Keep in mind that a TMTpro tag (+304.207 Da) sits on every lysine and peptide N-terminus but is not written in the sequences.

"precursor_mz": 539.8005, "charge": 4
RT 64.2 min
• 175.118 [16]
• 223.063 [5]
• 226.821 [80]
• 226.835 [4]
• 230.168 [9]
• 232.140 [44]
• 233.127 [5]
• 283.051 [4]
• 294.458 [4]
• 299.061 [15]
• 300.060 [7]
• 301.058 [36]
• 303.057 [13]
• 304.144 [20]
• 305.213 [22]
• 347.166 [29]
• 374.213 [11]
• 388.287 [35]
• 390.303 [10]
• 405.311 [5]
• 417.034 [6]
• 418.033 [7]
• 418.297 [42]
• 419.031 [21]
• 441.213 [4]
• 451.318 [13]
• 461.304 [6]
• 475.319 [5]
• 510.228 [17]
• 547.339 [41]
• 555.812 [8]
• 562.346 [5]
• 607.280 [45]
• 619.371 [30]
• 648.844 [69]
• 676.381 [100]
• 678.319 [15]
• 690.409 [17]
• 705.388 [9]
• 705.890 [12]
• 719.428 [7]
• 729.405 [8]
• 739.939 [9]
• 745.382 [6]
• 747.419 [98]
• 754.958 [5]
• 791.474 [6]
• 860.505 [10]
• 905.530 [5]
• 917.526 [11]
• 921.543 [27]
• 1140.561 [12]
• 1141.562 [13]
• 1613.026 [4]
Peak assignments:
175.12,y1 +R
232.14,y2 +G
347.17,y3 +N(deam)
510.23,y4 +Y
607.28,y5 +P
304.14,y5++
678.32,y6 +A
555.81,y7++ +K
648.84,y9++ +GE
705.39,y10++ +L
418.30,b1 +I
547.34,b2 +E
676.38,b3 +E
747.42,b4 +A
860.51,b5 +L
917.53,b6 +G
739.94,b8++ +EK
729.41,b4-H2O
390.30,a1
719.43,a4
562.35,int. EK
619.37,int. GEK
690.41,int. GEKA
305.21,cleaved tag
705.89,y10++ M+1
Ranked matches:
1) IEEALGEKAPYN(deam)GR (99%)
Elemental formula: C83[13C]14H156N20[15N]4O30
Calculated monoisotopic mass: 2155.1770 Da
Error: -1.9 ppm
Bond coverage: 13 of 13
Precursor neutral mass: 2155.173 Da

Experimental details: Proteolysis was carried out with trypsin. The peptides were measured on Orbitrap Fusion Lumos.